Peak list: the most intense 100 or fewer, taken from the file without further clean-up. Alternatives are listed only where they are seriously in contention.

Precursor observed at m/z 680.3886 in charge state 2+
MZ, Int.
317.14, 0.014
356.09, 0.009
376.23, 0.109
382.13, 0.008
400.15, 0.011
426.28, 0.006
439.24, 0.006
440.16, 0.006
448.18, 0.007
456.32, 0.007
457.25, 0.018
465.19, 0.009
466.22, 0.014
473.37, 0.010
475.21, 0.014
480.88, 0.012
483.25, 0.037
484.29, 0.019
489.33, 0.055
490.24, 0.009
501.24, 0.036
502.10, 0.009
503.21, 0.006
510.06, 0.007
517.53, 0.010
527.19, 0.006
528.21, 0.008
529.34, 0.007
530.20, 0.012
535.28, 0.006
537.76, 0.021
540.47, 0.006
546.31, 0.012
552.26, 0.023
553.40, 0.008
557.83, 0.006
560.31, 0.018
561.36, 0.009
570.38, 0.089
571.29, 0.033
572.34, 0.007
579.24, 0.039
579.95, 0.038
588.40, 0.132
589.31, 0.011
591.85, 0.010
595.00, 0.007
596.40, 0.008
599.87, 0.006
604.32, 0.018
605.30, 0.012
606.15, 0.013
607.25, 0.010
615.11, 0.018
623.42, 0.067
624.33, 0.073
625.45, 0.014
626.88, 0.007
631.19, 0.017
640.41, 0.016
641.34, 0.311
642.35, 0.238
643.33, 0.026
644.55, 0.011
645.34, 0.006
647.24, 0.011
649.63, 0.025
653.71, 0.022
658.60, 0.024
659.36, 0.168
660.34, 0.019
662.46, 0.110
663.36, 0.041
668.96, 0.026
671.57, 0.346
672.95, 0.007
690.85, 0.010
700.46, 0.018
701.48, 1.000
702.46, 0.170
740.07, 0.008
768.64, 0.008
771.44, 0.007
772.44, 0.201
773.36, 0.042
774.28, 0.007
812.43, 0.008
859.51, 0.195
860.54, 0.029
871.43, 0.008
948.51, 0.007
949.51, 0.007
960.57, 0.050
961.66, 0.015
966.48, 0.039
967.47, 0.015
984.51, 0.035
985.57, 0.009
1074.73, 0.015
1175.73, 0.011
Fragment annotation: y1 +K(tmt) 376.23, y2 +L 489.33, y4 +PD 701.48, y5 +A 772.44, y6 +S 859.51, y7 +T 960.57, y8(2+) +N 537.76, b5 501.24, b7 +SA 659.36, b10 +PDL 984.51, b5-18 483.25, b6-18 570.38, b7-18 641.34, b10-18 966.48, b6 or y9(2+) 588.40, p-18(2+) 671.57, y2 iso1 490.24, b5 iso1 502.10, b7 iso1 660.34, y4 iso1 702.46, y5 iso1 773.36, y6 iso1 860.54, y7 iso1 961.66, b10 iso1 985.57
Top hit: LATNTSAPDLK(tmt) - 99%
Theoretical neutral mass: 1358.7608 Da
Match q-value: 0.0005
From protein: Microtubule-associated protein 4 (MAP4, P27816)
Organism: Homo sapiens
Residues the ladder does not order: L1-T3, P8-D9

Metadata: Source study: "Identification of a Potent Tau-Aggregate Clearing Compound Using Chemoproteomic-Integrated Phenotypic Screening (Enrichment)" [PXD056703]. The analysed material came from Homo sapiens. Experimental condition: strain: SH-SY5Y; material: cell lysate; extract: streptavidin enrichment of probe-labelled proteins. Protease used: trypsin. Acquisition: CID on Orbitrap Fusion Lumos. Expect fragment mass errors of up to 0.5 m/z.